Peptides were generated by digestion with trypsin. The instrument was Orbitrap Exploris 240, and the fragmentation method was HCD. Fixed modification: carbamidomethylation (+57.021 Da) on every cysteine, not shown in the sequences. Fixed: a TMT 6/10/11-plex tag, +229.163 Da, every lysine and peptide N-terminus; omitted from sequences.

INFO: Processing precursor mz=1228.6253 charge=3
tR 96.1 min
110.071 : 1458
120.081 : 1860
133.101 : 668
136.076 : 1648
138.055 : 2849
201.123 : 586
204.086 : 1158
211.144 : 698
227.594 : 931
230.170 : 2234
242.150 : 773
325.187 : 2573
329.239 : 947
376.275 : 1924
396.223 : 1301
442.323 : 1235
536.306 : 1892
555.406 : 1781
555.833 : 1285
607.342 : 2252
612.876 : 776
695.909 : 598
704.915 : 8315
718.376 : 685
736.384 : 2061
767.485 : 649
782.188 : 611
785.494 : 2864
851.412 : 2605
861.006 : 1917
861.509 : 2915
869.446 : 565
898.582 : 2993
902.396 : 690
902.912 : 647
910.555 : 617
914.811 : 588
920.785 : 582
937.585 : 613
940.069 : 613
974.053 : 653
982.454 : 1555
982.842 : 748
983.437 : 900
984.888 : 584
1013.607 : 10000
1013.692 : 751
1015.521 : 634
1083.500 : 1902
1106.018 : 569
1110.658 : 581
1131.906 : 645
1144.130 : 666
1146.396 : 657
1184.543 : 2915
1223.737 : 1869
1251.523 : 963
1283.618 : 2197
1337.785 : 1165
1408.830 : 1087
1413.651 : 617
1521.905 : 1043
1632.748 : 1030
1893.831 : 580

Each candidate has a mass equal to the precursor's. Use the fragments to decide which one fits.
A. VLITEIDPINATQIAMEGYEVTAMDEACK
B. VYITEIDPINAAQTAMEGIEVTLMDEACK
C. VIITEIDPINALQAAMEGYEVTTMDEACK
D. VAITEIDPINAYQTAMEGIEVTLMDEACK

Answer: C
b and y ions matched in the spectrum: 16 for A, 7 for B, 21 for C and 7 for D.

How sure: 99%
Fragment ions:
mz,ion
136.076,immonium Y
201.123,int(VT)
211.144,int(PI)
230.170,cleaved tag
242.150,int(LQ)
325.187,int(PIN)
329.239,b_1
376.275,y_1
396.223,int(PINA)
442.323,b_2
536.306,y_2
555.406,b_3
607.342,y_3
718.376,y_4-H2O
736.384,y_4
767.485,b_5-H2O
785.494,b_5
851.412,y_5
898.582,b_6
982.454,y_6
1013.607,b_7
1083.500,y_7
1110.658,b_8
1184.543,y_8
1223.737,b_9
1283.618,y_9
1337.785,b_10
1408.830,b_11
1521.905,b_12
1632.748,y_12